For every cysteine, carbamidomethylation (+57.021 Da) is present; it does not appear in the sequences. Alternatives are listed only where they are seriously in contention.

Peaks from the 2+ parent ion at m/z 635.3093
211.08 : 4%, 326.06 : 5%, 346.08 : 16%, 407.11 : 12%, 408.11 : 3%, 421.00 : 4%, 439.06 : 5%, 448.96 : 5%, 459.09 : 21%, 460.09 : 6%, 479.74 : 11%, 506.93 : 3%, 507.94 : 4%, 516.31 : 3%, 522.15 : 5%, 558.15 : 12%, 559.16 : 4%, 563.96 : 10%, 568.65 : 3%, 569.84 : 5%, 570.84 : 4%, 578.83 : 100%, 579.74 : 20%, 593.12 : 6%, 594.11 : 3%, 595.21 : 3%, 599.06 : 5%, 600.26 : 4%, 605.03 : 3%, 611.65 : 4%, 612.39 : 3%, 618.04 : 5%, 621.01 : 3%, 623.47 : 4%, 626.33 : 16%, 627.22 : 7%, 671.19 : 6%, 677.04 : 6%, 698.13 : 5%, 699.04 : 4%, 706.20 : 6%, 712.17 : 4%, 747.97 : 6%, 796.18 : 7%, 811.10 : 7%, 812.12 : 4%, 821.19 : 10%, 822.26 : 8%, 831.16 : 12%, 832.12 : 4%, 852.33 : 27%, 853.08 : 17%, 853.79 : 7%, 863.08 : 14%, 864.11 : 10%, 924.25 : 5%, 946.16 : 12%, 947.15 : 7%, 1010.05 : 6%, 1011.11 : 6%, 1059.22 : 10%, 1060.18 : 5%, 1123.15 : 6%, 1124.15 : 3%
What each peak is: 407.11 = y3+ +FIK | 522.15 = y4+ +D | 593.12 = y5+ +A | 706.20 = y6+ +L | 821.19 = y7+ +D | 479.74 = y8++ +H | 448.96 = b4+ | 563.96 = b5+ +D | 677.04 = b6+ +L | 863.08 = b8+ +AD | 421.00 = a4+ | 626.33 = precursor-H2O++ | 408.11 = y3+ iso1 | 594.11 = y5+ iso1 | 864.11 = b8+ iso1
Shortlist: {"(pyro)-QAEHDLADFIK": "firm"}
Modified residues: cyclisation to pyroglutamate on the N-terminus
Backbone bonds with an ion: 6 of 10
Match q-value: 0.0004
Precursor neutral mass: 1268.604 Da
Order not fixed by the main ion series: Q1-E3, F9-K11

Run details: Protease: trypsin. Frag. method: CID. Fragment m/z values are accurate only to about 0.5.